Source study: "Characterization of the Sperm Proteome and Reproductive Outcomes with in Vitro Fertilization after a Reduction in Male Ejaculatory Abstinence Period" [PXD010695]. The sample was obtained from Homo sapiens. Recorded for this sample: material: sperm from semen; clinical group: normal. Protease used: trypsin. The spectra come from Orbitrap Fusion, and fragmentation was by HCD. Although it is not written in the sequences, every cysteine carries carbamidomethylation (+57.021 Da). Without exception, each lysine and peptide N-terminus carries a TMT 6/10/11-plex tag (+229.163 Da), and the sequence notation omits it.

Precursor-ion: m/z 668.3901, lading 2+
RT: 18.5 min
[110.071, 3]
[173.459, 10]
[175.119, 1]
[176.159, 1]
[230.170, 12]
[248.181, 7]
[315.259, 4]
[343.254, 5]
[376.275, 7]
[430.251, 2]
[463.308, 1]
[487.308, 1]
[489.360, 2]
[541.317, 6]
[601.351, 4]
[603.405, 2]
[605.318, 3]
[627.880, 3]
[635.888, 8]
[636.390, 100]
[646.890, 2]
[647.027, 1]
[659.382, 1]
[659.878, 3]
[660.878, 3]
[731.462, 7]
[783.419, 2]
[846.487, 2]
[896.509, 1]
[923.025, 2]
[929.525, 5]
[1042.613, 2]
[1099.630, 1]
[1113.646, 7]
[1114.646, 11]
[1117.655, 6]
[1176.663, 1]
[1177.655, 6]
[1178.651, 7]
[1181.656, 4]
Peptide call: LM(ox)DQNLK 90%
PTMs: oxidation on M2
Calculated monoisotopic mass: 1334.7634 Da
Precursor mass error: +1.7 ppm
Explained intensity: 63%
Residues the ladder does not order: none
Peak identities:
- y1 +K, 376.275
- y2 +L, 489.360
- y3 +N, 603.405
- y4 +Q, 731.462
- y5 +D, 846.487
- b1 +L, 343.254
- b3 +M(ox)D, 605.318
- y6-CH4SO, 929.525
- b3-CH4SO, 541.317
- b5-CH4SO, 783.419
- b6-CH4SO, 896.509
- a1, 315.259
- precursor-CH4SO++, 636.390
- precursor-H2O++, 659.382
- precursor-NH3++, 659.878
- tag ion, 230.170